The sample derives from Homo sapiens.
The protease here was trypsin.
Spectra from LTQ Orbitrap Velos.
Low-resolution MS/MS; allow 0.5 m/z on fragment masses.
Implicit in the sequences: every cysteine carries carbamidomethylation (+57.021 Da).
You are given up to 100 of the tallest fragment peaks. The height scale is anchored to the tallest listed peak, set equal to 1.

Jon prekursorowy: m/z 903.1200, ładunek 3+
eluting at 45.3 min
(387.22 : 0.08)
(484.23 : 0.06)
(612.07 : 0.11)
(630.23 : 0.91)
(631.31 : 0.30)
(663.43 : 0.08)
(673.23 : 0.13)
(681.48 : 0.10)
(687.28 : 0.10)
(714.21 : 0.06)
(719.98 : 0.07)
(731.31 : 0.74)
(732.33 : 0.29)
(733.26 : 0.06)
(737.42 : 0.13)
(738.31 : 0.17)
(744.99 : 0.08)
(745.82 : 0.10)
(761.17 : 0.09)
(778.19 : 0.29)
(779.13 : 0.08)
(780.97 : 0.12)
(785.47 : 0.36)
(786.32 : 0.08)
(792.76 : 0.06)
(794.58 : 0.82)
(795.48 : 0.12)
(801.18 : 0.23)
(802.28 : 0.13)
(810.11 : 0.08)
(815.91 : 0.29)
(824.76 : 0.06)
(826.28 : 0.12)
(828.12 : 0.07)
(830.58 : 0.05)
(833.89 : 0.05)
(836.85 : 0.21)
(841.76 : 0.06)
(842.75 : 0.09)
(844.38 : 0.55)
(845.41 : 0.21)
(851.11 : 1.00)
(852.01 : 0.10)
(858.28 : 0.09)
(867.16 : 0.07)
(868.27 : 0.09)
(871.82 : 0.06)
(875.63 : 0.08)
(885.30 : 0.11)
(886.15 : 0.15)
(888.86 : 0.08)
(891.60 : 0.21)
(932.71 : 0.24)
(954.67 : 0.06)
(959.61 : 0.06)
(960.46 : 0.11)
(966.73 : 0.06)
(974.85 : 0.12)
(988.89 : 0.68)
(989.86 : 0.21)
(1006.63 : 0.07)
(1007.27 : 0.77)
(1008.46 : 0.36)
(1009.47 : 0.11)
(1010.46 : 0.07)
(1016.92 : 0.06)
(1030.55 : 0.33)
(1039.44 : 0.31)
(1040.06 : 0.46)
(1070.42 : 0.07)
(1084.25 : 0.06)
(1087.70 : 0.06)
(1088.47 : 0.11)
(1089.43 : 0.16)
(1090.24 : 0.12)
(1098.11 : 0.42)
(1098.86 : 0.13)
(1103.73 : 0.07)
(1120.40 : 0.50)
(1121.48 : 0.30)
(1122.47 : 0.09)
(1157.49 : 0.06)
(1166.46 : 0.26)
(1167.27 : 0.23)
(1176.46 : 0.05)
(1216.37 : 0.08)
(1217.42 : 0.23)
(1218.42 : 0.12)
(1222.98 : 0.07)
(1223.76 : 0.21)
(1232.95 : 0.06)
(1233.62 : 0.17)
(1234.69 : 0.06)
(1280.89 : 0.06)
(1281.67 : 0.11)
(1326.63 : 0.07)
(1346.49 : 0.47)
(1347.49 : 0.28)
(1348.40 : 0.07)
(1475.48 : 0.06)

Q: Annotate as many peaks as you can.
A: 630.23 is y5; 731.31 is y6 +T; 844.38 is y7 +L; 1007.27 is y8 +Y; 1120.40 is y9 +L; 1233.62 is y10 +I; 681.48 is y11^2 +K; 745.82 is y12^2 +E; 1098.11 is y18^2; 1166.46 is y19^2 +H; 778.19 is y19^3; 1222.98 is y20^2 +L; 815.91 is y20^3; 673.23 is b5; 858.28 is b7 +QG; 1217.42 is b10 +TEE; 1346.49 is b11 +E; 738.31 is b12^2 +K; 794.58 is b13^2 +I; 851.11 is b14^2 +L; 932.71 is b15^2 +Y; 988.89 is b16^2 +L; 1039.44 is b17^2 +T; 714.21 is y6-17; 1157.49 is y19-18^2; 1070.42 is b9-18; 785.47 is b13-18^2; 1030.55 is b17-18^2; 1088.47 is b9 or b18^2; 631.31 is y5+i; 732.33 is y6+i; 845.41 is y7+i; 1008.46 is y8+i; 1121.48 is y9+i; 1218.42 is b10+i; 1234.69 is y10+i; 1347.49 is b11+i

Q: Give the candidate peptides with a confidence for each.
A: YVLHCQGTEEEKILYLTPEQEK - very high, 99%